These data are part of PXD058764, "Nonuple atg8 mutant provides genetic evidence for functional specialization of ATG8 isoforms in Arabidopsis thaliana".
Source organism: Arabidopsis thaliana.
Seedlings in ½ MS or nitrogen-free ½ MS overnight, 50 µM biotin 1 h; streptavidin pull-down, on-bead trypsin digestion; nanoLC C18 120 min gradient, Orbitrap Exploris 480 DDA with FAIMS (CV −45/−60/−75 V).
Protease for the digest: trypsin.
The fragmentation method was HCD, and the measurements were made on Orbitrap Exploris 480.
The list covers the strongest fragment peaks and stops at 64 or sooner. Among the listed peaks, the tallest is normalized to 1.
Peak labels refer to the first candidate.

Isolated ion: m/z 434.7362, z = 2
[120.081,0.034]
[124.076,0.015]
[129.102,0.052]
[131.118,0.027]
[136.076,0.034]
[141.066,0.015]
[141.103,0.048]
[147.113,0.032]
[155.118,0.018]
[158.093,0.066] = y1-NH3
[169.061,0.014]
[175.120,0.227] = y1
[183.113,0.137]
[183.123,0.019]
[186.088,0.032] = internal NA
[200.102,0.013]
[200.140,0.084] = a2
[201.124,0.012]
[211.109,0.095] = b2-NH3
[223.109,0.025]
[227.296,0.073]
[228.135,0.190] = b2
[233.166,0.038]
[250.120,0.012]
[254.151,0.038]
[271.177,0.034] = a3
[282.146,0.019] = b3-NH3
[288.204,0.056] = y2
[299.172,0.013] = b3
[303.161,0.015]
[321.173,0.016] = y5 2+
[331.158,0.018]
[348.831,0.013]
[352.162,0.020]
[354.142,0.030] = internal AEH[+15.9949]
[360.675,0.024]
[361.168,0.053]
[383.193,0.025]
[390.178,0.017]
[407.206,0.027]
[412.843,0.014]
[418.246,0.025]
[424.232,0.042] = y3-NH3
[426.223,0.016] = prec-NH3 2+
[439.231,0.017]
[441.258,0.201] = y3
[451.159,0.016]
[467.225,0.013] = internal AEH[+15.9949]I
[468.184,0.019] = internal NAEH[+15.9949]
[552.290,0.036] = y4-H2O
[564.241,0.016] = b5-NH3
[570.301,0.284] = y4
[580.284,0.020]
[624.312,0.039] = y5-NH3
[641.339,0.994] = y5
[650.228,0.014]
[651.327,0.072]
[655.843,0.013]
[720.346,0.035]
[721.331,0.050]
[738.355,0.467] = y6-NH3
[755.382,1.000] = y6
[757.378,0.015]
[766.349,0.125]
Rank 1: INAEH[+15.9949]IR (fairly confident)
Mods: oxidation on H5
Molecular formula: C36H61N13O12
Theoretical neutral mass: 867.4563 Da
Error: +1.8 ppm
Explained intensity: 76%
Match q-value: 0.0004
Observed mass: 867.458 Da
Order not shown by the fragments: none